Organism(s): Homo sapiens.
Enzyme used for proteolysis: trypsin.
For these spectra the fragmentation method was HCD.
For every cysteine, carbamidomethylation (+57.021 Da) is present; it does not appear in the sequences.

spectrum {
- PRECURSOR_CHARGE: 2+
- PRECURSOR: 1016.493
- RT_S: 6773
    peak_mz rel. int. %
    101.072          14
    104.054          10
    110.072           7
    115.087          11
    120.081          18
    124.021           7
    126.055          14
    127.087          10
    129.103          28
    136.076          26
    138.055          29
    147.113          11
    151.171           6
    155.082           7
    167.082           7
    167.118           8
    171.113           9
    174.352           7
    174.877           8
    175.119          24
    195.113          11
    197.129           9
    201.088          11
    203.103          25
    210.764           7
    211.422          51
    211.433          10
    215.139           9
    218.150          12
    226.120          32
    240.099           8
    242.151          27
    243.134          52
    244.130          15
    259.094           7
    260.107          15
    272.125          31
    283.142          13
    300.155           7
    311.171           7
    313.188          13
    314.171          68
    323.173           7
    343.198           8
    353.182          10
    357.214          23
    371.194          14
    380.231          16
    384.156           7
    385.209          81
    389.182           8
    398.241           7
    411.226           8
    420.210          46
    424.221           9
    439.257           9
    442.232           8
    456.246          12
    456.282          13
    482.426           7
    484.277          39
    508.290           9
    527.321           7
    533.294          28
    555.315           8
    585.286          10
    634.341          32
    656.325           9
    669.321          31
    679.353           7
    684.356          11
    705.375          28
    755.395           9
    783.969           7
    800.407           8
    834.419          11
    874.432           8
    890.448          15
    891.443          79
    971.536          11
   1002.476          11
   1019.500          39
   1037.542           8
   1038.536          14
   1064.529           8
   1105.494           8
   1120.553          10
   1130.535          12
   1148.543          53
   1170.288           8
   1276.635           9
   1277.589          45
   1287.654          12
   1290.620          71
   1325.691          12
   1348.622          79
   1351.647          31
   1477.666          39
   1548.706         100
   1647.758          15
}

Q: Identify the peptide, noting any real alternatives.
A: LEAAVAEAEQ[Deamidated]QGEATLSDAK (98%)

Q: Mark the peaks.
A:
147.11	y1
218.15	y2
420.21	y4
533.29	y5
634.34	y6
705.38	y7
834.42	y8
891.44	y9
1019.50	y10
1148.54	y11
1277.59	y12
1348.62	y13
1477.67	y14
1548.71	y15
1647.76	y16
243.13	b2
314.17	b3
385.21	b4
484.28	b5
555.32	b6
684.36	b7
755.40	b8
129.10	y1-H2O
1002.48	y10-NH3
1130.54	y11-H2O
215.14	a2
357.21	a4
456.28	a5
527.32	a6
171.11	internal AV
201.09	internal EA
242.15	internal AAV
259.09	internal EQ[Deamidated]
272.13	internal EAA
300.16	internal VAE
313.19	internal AAVA
371.19	internal EAAV
101.07	imm Q

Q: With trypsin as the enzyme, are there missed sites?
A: No.

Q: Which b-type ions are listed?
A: b2, b3, b4, b5, b6, b7 and b8.

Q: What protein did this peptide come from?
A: Keratin, type II cuticular Hb4 (KRT84, Q9NSB2), residues 405 to 424.

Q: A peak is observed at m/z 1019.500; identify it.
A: Identity of m/z 1019.500: y10 - the last 10 residues (QGEATLSDAK), charge 1+.